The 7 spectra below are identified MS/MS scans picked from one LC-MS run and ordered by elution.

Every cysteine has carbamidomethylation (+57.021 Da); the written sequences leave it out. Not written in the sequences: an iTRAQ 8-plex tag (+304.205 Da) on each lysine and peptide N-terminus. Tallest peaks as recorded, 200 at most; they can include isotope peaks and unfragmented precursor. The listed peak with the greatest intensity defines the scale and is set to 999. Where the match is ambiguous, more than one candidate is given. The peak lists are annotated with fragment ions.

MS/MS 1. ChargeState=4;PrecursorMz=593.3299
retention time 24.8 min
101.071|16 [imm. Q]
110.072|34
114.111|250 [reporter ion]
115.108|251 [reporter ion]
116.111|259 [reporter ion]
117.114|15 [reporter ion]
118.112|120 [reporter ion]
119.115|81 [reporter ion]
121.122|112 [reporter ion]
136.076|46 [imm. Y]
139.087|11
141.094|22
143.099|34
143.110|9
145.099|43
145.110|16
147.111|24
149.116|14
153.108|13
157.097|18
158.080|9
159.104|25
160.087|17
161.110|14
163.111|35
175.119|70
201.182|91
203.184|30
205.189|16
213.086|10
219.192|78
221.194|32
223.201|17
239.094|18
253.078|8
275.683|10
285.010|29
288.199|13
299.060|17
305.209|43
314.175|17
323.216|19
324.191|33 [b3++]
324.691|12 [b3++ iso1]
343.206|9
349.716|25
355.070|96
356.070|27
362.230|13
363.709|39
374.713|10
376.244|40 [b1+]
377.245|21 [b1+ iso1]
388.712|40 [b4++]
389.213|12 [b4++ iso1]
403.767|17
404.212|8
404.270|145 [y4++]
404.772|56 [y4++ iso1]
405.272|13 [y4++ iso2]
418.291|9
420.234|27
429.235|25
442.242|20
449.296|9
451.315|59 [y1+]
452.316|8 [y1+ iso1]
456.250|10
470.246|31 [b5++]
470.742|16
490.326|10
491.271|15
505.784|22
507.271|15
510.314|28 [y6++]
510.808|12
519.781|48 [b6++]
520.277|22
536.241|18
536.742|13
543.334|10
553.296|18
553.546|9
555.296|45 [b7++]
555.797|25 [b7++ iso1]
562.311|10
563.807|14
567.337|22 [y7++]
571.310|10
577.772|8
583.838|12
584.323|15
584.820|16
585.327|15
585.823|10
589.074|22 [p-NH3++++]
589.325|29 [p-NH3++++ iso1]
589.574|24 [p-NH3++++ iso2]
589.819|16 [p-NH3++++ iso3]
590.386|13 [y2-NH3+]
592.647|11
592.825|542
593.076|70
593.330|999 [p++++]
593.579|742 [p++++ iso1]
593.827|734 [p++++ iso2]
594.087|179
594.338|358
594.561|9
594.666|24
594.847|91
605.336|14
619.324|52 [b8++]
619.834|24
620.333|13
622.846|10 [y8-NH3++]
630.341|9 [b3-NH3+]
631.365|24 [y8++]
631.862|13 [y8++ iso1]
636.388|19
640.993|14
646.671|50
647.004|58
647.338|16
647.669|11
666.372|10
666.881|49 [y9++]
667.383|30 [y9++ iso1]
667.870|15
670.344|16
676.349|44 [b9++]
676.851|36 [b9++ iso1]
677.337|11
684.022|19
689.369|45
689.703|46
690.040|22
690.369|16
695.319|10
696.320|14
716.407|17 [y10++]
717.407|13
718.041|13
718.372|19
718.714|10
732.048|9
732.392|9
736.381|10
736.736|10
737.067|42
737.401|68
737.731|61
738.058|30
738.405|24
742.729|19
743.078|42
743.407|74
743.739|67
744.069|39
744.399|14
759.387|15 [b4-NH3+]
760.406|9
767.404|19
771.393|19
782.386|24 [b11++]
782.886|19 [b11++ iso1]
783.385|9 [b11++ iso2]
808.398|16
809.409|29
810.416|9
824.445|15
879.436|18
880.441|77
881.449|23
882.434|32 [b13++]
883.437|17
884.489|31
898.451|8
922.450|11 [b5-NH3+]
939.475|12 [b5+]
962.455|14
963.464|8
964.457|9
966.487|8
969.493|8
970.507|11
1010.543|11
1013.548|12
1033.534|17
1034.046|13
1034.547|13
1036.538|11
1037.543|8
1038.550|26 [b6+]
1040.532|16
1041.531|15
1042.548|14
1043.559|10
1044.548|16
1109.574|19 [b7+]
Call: ARDEYVAQNPDSIRK
Conf.: secure
Calculated monoisotopic mass: 2369.2913 Da | Neutral mass: 2369.290 Da | Order taken from the database: R2-D3, P10-D11, S12-I13

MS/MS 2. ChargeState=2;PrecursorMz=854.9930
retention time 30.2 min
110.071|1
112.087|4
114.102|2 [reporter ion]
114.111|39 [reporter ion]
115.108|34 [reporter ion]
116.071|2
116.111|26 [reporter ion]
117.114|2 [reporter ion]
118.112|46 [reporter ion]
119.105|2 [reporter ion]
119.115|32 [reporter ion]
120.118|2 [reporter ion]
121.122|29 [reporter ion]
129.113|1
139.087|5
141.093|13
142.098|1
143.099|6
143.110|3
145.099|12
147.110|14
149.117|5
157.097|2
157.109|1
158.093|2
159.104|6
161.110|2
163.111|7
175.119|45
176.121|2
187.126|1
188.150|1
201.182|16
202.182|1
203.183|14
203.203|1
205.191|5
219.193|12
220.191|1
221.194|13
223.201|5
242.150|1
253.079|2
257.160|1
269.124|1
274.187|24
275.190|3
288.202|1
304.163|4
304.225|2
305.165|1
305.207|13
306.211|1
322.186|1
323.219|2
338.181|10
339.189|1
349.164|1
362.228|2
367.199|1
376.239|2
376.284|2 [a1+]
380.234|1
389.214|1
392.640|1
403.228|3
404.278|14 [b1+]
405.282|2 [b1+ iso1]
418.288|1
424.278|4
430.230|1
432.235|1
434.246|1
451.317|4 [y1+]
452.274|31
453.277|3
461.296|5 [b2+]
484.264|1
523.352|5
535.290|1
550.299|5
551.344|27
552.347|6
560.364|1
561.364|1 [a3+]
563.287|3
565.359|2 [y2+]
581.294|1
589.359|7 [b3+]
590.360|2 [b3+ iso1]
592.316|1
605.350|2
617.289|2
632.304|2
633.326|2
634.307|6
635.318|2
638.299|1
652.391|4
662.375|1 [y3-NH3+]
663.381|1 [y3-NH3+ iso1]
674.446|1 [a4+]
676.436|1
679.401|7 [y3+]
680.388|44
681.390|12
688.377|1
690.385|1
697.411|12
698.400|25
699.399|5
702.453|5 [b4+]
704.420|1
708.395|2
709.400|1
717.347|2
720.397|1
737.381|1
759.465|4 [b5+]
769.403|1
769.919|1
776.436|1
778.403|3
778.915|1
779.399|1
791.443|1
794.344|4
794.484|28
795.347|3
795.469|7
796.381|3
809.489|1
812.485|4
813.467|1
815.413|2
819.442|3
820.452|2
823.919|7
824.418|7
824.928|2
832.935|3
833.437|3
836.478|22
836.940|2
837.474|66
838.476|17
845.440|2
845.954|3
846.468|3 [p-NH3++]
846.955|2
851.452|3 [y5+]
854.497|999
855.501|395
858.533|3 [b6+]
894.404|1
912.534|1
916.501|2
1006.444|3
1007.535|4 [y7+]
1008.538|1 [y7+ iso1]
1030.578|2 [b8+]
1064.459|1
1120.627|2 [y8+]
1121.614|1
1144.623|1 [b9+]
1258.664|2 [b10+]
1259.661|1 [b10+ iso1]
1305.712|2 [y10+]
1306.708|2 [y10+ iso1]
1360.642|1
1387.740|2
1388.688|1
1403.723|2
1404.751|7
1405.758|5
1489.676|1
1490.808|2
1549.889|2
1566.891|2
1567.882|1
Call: VGQLGVGDNNK
Conf.: probable
Calculated monoisotopic mass: 1707.9729 Da | Neutral mass: 1707.971 Da | Order taken from the database: G7-D8

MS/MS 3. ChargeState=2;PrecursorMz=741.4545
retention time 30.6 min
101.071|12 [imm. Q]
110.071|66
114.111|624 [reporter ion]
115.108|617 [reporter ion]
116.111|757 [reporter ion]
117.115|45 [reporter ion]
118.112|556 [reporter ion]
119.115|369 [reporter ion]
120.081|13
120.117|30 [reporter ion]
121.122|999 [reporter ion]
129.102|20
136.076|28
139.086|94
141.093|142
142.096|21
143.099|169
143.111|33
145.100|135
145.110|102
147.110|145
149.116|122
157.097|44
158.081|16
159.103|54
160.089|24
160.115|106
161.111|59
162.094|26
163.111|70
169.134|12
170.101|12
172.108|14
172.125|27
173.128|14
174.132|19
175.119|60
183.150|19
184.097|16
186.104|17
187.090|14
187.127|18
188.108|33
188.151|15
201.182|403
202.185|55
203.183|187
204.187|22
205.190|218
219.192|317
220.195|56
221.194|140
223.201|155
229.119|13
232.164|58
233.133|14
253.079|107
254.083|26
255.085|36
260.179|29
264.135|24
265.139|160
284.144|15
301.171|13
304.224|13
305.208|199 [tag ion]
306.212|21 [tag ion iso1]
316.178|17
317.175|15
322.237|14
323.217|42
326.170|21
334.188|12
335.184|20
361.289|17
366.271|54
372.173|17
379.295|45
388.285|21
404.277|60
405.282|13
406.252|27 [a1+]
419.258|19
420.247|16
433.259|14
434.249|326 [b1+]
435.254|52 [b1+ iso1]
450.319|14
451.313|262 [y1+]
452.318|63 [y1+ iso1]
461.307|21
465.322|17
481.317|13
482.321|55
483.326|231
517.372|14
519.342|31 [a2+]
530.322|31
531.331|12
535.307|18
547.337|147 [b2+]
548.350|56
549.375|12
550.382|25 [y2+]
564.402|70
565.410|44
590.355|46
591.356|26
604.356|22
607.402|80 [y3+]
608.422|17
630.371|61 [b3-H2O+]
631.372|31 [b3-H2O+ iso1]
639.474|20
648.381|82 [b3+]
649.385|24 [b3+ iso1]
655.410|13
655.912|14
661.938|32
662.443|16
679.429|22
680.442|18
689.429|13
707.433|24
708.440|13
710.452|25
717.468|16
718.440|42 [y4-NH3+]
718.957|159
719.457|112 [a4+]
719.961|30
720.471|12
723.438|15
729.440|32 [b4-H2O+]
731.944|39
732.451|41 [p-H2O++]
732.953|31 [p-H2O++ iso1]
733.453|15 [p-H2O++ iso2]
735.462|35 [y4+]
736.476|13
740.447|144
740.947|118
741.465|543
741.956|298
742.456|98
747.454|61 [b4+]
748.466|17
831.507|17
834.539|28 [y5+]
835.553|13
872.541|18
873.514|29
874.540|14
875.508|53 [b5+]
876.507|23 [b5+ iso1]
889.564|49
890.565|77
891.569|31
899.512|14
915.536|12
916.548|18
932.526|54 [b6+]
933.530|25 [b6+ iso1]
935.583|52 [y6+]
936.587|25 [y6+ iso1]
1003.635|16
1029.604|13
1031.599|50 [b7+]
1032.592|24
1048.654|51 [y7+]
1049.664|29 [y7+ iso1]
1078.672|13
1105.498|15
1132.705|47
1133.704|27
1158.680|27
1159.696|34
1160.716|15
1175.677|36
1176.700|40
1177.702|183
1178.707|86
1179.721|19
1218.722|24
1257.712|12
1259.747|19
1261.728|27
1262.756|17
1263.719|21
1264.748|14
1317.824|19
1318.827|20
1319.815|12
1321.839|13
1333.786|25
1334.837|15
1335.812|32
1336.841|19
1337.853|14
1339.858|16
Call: EITVQGVK
Conf.: probable
Calculated monoisotopic mass: 1480.9075 Da | Neutral mass: 1480.894 Da | Order taken from the database: none

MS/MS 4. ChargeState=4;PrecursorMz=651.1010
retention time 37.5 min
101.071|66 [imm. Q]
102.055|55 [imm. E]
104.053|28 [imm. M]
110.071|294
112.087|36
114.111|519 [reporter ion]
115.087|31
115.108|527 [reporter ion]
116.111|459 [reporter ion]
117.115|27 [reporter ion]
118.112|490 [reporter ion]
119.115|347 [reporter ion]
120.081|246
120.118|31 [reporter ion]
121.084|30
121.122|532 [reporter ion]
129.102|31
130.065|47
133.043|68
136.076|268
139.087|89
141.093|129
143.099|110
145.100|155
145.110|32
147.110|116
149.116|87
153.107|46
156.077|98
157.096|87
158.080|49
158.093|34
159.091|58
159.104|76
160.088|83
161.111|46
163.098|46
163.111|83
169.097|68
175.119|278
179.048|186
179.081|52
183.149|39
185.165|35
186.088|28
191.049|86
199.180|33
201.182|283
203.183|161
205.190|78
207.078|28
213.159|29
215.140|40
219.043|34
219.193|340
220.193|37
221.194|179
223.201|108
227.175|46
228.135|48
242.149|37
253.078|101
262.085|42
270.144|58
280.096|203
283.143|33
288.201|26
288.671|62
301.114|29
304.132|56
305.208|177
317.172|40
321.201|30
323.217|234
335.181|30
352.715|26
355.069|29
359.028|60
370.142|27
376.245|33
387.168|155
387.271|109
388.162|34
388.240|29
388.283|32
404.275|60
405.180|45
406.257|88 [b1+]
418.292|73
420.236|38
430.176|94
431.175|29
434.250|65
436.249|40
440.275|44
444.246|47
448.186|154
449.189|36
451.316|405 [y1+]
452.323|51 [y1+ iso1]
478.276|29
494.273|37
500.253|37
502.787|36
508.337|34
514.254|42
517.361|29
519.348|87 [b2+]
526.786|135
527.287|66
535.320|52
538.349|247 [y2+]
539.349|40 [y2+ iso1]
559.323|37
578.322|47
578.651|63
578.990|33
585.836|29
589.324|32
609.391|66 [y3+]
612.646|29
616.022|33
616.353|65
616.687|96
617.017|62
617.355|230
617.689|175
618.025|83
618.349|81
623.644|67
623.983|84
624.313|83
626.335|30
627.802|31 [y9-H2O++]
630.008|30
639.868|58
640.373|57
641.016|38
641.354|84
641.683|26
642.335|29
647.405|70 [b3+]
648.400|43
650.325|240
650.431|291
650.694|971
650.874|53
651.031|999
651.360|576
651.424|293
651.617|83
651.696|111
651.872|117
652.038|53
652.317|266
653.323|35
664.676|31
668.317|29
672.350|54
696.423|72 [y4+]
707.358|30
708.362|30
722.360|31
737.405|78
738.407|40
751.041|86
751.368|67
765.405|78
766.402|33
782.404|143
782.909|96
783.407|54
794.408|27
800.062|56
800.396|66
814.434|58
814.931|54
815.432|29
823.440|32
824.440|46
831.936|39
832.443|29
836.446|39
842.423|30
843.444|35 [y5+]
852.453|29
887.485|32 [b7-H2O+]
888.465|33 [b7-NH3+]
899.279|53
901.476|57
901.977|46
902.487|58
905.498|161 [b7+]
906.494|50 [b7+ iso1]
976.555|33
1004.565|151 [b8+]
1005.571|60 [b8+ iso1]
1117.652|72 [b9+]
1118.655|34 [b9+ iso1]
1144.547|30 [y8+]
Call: TIQGGSGVLLVQGDEM(ox)SASK
Conf.: probable
Calculated monoisotopic mass: 2600.3941 Da | Neutral mass: 2600.375 Da | Order taken from the database: G4-G7, L10-Q12, G13-E15

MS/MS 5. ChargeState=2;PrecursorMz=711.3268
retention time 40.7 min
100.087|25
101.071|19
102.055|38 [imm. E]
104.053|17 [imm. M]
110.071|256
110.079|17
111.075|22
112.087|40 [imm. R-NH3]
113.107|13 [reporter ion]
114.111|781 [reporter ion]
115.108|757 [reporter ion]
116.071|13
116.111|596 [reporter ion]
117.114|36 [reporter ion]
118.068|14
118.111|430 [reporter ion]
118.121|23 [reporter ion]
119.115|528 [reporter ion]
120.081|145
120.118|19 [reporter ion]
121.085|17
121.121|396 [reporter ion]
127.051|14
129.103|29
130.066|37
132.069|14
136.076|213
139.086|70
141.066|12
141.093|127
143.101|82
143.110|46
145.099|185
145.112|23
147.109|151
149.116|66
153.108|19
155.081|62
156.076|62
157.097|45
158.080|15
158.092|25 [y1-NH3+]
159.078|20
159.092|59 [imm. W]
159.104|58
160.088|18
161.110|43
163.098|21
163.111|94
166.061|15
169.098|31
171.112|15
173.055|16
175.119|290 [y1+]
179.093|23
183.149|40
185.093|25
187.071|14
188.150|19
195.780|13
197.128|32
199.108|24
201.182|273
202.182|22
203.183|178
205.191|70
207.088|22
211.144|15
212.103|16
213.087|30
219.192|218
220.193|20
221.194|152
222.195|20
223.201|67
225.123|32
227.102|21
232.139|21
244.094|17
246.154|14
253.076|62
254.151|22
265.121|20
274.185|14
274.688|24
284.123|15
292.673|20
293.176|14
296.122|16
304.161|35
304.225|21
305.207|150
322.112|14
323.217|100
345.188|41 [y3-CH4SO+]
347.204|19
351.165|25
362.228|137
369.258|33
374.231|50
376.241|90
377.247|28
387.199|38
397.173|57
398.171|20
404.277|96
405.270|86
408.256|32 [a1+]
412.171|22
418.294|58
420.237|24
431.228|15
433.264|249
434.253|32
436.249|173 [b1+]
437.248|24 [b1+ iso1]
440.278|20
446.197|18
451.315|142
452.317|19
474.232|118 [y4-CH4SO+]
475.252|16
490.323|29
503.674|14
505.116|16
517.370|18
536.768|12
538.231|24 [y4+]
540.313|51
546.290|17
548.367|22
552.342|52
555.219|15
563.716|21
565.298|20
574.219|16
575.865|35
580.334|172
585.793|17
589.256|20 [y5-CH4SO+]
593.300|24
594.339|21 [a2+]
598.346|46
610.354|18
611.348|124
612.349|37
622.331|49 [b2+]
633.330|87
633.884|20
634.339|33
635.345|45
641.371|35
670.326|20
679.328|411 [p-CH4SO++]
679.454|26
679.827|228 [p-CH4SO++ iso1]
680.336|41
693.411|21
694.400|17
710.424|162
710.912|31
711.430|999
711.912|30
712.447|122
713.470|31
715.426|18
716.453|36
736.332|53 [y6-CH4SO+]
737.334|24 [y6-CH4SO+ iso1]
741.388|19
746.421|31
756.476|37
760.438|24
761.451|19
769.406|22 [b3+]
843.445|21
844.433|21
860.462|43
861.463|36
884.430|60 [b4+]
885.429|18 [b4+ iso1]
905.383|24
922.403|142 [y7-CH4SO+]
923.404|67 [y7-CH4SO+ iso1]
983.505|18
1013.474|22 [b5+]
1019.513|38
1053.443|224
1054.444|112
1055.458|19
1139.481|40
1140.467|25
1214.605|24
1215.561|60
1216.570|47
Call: MWFDESM(ox)R
Conf.: probable
Calculated monoisotopic mass: 1420.6422 Da | Neutral mass: 1420.639 Da | Order taken from the database: S6-M7

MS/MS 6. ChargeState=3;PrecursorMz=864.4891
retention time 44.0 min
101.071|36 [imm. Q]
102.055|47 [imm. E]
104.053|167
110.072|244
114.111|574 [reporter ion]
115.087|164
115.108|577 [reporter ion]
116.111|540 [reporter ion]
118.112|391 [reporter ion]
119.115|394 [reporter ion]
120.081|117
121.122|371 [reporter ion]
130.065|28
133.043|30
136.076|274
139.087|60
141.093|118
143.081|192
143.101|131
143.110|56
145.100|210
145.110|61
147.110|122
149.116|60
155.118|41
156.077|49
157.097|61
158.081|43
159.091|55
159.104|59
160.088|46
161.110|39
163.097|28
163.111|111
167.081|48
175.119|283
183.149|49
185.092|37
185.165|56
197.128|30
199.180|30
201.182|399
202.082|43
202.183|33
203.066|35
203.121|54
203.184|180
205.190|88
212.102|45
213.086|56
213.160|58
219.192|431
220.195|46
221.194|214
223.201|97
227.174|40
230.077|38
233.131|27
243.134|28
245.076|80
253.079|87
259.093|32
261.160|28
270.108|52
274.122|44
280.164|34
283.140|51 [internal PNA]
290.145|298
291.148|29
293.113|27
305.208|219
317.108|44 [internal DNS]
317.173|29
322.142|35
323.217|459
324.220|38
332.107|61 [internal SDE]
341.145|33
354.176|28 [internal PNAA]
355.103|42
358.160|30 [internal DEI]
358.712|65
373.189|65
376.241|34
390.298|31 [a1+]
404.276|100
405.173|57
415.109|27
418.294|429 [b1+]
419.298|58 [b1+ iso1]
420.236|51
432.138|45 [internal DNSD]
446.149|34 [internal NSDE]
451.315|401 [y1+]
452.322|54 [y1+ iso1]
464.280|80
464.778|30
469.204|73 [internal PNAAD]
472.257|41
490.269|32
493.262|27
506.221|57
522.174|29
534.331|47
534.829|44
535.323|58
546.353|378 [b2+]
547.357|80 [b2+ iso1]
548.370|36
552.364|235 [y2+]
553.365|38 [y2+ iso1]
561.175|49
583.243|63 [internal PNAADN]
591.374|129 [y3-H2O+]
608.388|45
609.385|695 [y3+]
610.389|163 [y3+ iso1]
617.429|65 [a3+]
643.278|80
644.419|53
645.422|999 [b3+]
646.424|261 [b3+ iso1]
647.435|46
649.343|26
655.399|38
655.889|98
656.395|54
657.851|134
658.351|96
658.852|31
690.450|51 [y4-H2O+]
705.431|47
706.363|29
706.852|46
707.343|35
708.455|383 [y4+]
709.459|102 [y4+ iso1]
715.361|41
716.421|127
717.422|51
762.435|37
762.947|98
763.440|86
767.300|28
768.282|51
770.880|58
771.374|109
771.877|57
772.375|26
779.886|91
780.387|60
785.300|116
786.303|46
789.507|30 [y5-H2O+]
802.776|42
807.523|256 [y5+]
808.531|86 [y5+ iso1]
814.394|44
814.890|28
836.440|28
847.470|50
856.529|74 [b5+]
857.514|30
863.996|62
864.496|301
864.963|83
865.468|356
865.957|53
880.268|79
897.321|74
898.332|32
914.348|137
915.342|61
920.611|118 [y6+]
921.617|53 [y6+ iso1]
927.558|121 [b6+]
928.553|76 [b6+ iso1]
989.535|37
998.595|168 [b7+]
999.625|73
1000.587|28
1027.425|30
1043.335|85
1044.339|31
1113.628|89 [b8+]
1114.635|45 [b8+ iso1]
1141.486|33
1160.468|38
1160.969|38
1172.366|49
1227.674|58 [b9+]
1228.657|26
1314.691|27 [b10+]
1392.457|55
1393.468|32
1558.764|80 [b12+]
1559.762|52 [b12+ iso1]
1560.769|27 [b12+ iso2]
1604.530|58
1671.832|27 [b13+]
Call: IQVPNAADNSDEIIVVGTK
Conf.: secure
Calculated monoisotopic mass: 2590.4428 Da | Neutral mass: 2590.445 Da | Order taken from the database: P4-N5, D11-E12

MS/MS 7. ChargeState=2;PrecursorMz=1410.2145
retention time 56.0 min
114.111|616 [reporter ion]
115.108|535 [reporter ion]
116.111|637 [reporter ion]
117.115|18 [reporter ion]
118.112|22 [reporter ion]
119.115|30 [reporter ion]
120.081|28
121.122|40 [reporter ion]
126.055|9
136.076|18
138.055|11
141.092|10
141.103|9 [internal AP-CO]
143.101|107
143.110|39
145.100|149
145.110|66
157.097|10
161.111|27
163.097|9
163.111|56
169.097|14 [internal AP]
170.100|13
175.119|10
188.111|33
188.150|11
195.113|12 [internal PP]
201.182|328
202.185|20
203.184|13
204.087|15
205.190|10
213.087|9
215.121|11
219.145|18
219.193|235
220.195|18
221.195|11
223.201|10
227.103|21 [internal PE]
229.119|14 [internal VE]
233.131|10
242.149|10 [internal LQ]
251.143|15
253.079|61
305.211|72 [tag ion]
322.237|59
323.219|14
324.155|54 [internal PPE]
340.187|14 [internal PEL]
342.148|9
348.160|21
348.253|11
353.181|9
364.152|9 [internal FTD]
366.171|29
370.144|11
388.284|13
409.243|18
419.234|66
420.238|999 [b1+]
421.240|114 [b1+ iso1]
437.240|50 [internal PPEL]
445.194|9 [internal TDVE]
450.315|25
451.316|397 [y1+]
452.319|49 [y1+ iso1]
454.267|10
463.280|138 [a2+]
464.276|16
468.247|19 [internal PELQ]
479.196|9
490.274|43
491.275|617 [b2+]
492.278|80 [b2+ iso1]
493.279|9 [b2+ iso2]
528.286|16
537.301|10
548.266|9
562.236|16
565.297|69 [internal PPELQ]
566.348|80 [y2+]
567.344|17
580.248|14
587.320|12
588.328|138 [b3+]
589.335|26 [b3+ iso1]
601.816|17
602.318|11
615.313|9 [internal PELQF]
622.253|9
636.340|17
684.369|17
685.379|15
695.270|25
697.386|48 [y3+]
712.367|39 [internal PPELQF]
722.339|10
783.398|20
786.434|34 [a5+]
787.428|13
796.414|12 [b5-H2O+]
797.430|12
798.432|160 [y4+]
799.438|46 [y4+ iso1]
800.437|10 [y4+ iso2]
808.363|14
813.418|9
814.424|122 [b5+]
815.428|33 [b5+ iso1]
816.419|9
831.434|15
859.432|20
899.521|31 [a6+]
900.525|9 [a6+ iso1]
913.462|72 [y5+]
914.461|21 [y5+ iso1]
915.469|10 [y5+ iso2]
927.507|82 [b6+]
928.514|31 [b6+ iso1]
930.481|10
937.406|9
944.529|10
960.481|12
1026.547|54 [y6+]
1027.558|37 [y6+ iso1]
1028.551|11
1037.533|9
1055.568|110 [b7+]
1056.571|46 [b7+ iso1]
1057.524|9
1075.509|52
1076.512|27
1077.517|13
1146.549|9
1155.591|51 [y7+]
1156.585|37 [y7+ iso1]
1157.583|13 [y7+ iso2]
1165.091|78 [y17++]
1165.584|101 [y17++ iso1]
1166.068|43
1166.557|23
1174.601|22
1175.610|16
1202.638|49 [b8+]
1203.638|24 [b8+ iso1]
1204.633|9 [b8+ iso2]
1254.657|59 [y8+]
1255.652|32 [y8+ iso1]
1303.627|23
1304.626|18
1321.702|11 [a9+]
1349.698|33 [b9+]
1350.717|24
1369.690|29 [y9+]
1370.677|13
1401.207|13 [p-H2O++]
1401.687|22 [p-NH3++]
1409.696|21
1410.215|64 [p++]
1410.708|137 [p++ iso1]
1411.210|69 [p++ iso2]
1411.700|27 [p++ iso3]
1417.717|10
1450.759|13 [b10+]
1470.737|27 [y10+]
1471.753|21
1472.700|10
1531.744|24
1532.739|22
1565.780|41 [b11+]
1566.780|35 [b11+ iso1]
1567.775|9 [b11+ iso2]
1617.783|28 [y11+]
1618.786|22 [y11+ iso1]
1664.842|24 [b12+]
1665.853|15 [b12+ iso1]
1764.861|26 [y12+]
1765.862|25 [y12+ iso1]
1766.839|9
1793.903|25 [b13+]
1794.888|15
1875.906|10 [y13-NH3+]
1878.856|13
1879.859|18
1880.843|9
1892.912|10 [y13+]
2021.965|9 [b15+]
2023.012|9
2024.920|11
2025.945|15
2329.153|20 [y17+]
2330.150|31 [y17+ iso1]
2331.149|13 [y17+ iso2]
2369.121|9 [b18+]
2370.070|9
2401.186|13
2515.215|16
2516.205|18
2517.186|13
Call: DAPPELQFFTDVEIDTMDK
Conf.: secure
Calculated monoisotopic mass: 2818.4196 Da | Neutral mass: 2818.414 Da | Order taken from the database: P4-E5

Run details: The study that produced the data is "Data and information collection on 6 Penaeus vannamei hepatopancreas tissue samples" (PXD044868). Sample: Penaeus vannamei. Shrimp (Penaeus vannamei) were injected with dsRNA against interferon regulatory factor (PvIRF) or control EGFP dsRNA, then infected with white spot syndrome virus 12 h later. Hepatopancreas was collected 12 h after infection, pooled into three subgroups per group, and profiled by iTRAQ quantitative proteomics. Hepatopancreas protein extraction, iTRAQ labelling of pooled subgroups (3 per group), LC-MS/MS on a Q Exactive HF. Proteolytic enzyme: trypsin. The instrument in this experiment was Q Exactive HF.